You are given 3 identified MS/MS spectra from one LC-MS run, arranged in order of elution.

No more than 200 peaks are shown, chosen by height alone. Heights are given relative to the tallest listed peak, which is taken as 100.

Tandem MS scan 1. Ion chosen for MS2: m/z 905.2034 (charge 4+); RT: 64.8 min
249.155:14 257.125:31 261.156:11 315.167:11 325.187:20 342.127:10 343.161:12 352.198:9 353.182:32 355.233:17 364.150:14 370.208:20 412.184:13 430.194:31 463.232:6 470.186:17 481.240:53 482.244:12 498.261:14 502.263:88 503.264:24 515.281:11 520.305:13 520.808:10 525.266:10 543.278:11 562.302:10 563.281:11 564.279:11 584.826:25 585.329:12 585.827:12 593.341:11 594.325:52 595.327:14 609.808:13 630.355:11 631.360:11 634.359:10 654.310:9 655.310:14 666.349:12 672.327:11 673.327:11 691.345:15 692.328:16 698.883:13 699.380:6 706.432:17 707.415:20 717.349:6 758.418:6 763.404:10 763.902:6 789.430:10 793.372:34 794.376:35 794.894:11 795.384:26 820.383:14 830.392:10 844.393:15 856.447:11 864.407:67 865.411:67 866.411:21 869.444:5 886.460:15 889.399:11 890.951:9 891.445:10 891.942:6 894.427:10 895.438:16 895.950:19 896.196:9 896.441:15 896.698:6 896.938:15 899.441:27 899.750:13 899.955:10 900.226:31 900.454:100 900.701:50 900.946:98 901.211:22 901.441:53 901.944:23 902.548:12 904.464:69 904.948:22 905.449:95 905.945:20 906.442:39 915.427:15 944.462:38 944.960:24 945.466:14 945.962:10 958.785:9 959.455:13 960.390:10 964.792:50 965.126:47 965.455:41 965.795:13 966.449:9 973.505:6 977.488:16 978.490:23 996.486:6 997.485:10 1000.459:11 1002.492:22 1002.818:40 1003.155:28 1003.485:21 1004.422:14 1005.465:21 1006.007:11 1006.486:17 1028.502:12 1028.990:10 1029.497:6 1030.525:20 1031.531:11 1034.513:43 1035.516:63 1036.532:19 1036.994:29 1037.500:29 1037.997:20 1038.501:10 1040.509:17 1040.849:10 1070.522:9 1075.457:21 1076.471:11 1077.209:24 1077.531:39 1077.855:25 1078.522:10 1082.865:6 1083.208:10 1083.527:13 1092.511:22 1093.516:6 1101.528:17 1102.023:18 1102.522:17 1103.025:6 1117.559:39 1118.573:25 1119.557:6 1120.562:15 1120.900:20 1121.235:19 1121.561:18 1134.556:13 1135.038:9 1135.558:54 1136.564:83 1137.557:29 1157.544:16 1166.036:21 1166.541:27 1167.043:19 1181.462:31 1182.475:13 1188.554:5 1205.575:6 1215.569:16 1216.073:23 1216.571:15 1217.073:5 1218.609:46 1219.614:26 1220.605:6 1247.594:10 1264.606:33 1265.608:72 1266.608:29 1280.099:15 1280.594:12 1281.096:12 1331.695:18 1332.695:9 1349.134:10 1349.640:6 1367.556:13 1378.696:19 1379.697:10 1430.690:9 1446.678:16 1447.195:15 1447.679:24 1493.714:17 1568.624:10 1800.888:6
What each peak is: {"257.125": "b2", "261.156": "y2", "342.127": "PDE internal", "352.198": "b3-H2O", "353.182": "b3-NH3", "355.233": "IQL internal", "370.208": "b3", "463.232": "PVHE internal", "470.186": "PDEQ internal", "481.240": "b4-NH3", "482.244": "b4-NH3+i", "498.261": "b4", "502.263": "y5", "503.264": "y5+i", "520.305": "b9-H2O^2", "520.808": "b9-H2O^2+i", "562.302": "PVHEV internal", "584.826": "b10-H2O^2", "585.329": "b10-H2O^2+i", "585.827": "b10-H2O^2+2i", "593.341": "b5-H2O", "594.325": "b5-NH3", "595.327": "b5-NH3+i", "609.808": "y12^2", "630.355": "y6", "631.360": "y6+i", "634.359": "b11-H2O^2", "666.349": "y13^2", "691.345": "PVHEVE internal", "698.883": "b12-H2O^2", "699.380": "b12-H2O^2+i", "706.432": "b6-H2O", "707.415": "b6-NH3", "758.418": "y7", "763.404": "b13-H2O^2", "763.902": "b13-H2O^2+i", "794.894": "y15^2", "856.447": "b15-NH3^2", "869.444": "y8-NH3", "886.460": "y8", "899.955": "b16-NH3^2", "900.454": "precursor-NH3^4", "900.701": "precursor-NH3^4+i", "900.946": "precursor-NH3^4+2i", "902.548": "b8-H2O", "944.462": "y18^2", "944.960": "y18^2+i", "945.466": "y18^2+2i", "945.962": "y18^2+3i", "964.792": "y27^3", "965.126": "y27^3+i", "965.455": "y27^3+2i", "965.795": "y27^3+3i", "973.505": "y9", "1002.492": "y28^3", "1002.818": "y28^3+i", "1003.155": "y28^3+2i", "1003.485": "y28^3+3i", "1006.007": "b18-NH3^2", "1030.525": "y10", "1031.531": "y10+i", "1036.994": "y20^2", "1037.500": "y20^2+i", "1037.997": "y20^2+2i", "1038.501": "y20^2+3i", "1070.522": "b19-NH3^2", "1082.865": "y30^3", "1083.208": "y30^3+i", "1092.511": "y21-H2O^2", "1101.528": "y21^2", "1102.023": "y21^2+i", "1102.522": "y21^2+2i", "1103.025": "y21^2+3i", "1117.559": "y11", "1120.562": "y31^3", "1120.900": "y31^3+i", "1121.235": "y31^3+2i", "1121.561": "y31^3+3i", "1134.556": "b20-NH3^2", "1166.036": "y22^2", "1166.541": "y22^2+i", "1167.043": "y22^2+2i", "1215.569": "y23^2", "1216.073": "y23^2+i", "1216.571": "y23^2+2i", "1217.073": "y23^2+3i", "1218.609": "y12", "1219.614": "y12+i", "1280.099": "y24^2", "1280.594": "y24^2+i", "1281.096": "y24^2+2i", "1331.695": "y13", "1332.695": "y13+i", "1446.678": "y27^2", "1493.714": "b27^2", "1800.888": "y17"}
Proposed peptide: QQIQLLPVHEVEEGQSPDEQLTSGSQQKPGSNK picked at isotope +2 - almost certain
From protein: FtsJ cell division protein (GL50803_0016993, A8BBN3)

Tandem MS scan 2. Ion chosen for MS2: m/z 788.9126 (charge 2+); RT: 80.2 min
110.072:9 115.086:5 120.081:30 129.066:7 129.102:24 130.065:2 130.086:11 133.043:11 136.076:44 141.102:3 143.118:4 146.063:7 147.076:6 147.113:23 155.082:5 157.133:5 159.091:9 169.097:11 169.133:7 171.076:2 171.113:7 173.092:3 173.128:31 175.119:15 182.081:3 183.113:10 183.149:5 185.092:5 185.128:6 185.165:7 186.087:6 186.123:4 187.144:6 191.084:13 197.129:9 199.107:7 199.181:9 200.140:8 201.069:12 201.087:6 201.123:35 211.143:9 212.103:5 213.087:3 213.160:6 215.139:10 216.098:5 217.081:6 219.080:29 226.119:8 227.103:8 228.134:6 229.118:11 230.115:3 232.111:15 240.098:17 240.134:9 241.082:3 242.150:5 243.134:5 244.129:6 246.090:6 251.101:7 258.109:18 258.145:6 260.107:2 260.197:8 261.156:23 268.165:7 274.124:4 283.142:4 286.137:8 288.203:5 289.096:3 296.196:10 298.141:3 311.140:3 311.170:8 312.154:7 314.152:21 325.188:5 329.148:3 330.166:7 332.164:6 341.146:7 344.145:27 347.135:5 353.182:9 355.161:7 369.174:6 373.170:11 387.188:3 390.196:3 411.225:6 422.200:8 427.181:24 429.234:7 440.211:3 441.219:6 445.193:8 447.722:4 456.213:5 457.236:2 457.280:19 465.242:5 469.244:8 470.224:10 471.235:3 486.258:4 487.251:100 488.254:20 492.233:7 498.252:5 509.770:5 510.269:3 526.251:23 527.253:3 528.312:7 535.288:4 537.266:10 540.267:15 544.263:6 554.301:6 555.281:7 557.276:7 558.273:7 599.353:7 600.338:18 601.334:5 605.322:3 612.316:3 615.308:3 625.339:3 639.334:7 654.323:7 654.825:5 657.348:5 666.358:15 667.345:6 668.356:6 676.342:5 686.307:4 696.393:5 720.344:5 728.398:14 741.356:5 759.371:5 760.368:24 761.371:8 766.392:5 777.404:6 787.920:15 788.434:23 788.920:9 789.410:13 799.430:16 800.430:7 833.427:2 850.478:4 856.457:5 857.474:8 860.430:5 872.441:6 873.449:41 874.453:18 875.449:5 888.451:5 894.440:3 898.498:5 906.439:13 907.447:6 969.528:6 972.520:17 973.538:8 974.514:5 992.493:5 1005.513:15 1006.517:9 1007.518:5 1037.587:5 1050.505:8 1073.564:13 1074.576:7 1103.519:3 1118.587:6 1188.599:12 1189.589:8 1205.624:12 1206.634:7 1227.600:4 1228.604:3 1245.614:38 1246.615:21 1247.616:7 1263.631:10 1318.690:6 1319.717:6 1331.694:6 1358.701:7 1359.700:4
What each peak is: {"129.102": "y1-H2O", "130.086": "y1-NH3", "147.113": "y1", "230.115": "a2", "240.098": "b2-H2O", "241.082": "b2-NH3", "258.109": "b2", "258.145": "y2-H2O", "353.182": "b3-H2O", "387.188": "y3-H2O", "440.211": "b4-H2O", "492.233": "y4", "605.322": "y5", "676.342": "y6", "760.368": "y7-NH3", "761.371": "y7-NH3+i", "777.404": "y7", "799.430": "b7", "800.430": "b7+i", "906.439": "y8", "907.447": "y8+i", "1005.513": "y9", "1006.517": "y9+i", "1007.518": "y9+2i", "1118.587": "y10", "1188.599": "y11-NH3", "1205.624": "y11", "1206.634": "y11+i", "1318.690": "y12"}
Proposed peptide: EQLSLVETALSEEK picked at isotope +1 - highly likely
From protein: Kinesin motor domain-containing protein (GL50803_0017089, A0A644F3U8)

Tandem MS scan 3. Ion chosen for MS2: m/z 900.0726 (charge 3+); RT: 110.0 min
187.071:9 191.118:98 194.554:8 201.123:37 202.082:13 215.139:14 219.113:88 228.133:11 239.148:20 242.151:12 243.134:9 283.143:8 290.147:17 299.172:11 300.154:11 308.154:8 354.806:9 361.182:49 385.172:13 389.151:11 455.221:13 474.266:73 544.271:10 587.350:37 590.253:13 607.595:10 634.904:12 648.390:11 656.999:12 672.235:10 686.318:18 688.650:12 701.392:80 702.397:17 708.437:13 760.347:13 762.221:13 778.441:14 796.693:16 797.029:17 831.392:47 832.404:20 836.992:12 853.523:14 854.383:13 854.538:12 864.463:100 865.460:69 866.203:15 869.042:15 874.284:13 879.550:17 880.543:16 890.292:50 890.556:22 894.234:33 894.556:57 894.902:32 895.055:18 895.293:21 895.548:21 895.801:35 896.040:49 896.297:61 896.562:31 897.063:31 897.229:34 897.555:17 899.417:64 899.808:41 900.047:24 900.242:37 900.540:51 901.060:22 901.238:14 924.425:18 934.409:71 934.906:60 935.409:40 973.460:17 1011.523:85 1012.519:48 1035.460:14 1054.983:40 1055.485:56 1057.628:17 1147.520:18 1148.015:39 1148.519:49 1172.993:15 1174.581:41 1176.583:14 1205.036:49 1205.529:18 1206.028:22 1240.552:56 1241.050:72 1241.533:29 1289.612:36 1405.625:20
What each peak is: {"187.071": "AD internal", "191.118": "a2", "219.113": "b2", "228.133": "NL internal", "242.151": "QL internal", "290.147": "b3", "299.172": "GQL internal", "300.154": "LAD internal", "361.182": "y3", "474.266": "y4", "587.350": "y5", "590.253": "b6", "686.318": "b7-NH3", "701.392": "y6", "702.397": "y6+i", "831.392": "b8", "864.463": "y7", "865.460": "y7+i", "934.409": "y16^2", "934.906": "y16^2+i", "935.409": "y16^2+2i", "1011.523": "y8", "1012.519": "y8+i", "1054.983": "y18^2", "1055.485": "y18^2+i", "1147.520": "y20^2", "1148.015": "y20^2+i", "1148.519": "y20^2+2i", "1174.581": "y9", "1205.036": "y21^2", "1205.529": "y21^2+i", "1206.028": "y21^2+2i", "1240.552": "y22^2", "1241.050": "y22^2+i", "1289.612": "y10"}
Proposed peptide: AFADGQLQPASADDDYFYNLLADR, carrying a sodium ion in place of a proton (+21.982 Da) at an undetermined site - highly likely
From protein: Coiled-coil protein (GL50803_0015591, A0A644F565)

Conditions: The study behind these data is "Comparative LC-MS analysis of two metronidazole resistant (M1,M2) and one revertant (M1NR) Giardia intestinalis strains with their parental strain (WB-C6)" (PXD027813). Species of origin: Giardia lamblia ATCC 50803. Proteomic comparison of two UV-mutagenesis-derived, in vitro selected metronidazole-resistant Giardia intestinalis lines (M1, M2) and a spontaneous sensitive revertant (M1NR) with their parental line WB-C6, to find changes underlying metronidazole resistance. Four replicates per line were grown without metronidazole; M1 was also grown with 20 µM metronidazole. Sample conditions: material: trophozoite cells; medium: TYI-S-33; strain: WB-C6; genotype: parental, metronidazole sensitive. The peptides result from digestion with trypsin. Recorded with HCD fragmentation (instrument: Q Exactive Plus).